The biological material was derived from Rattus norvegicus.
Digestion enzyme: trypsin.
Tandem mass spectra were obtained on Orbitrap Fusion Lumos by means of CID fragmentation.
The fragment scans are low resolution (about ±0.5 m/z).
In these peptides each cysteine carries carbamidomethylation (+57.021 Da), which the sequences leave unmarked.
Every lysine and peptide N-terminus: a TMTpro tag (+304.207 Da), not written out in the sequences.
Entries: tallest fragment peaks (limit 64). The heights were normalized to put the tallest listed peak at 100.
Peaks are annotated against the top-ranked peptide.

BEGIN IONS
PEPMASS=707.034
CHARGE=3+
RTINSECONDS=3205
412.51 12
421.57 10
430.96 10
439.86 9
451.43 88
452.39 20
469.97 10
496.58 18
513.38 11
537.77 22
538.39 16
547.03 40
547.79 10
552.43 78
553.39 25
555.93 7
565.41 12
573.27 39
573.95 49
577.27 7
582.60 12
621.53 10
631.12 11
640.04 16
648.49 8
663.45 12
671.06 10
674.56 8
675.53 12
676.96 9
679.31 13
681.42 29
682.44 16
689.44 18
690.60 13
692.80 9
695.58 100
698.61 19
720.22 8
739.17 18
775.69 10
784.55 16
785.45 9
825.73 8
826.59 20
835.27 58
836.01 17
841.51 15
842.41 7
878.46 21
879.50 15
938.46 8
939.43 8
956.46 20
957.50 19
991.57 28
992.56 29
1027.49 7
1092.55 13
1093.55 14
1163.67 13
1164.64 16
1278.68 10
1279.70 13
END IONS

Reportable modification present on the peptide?
No, nothing to report.

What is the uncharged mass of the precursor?
Computed: 2118.080 Da. Method: (m/z − 1.00728) × 3.

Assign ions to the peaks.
{"451.43": "y1", "552.43": "y2", "835.27": "b12^2", "547.03": "b7^2", "573.27": "b8-18^2", "681.42": "y3", "991.57": "b6", "553.39": "y2 iso1", "537.77": "b7-18^2", "878.46": "b5", "956.46": "y5", "452.39": "y1 iso1", "496.58": "b6^2", "640.04": "b9^2", "682.44": "y3 iso1", "784.55": "b11^2 or y11-18^2", "841.51": "y4", "879.50": "b5 iso1", "1163.67": "b8", "1092.55": "b7", "582.60": "b8^2", "663.45": "y3-18", "1278.68": "b9", "621.53": "y8^2", "938.46": "y5-18", "648.49": "b3", "825.73": "b12-18^2", "1027.49": "y6", "842.41": "y4 iso1", "555.93": "y7-18^2"}

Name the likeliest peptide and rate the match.
QTNTELTADCETK (confidence 99%)

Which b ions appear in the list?
b3, b5, b6, b7, b8, b9 and b12.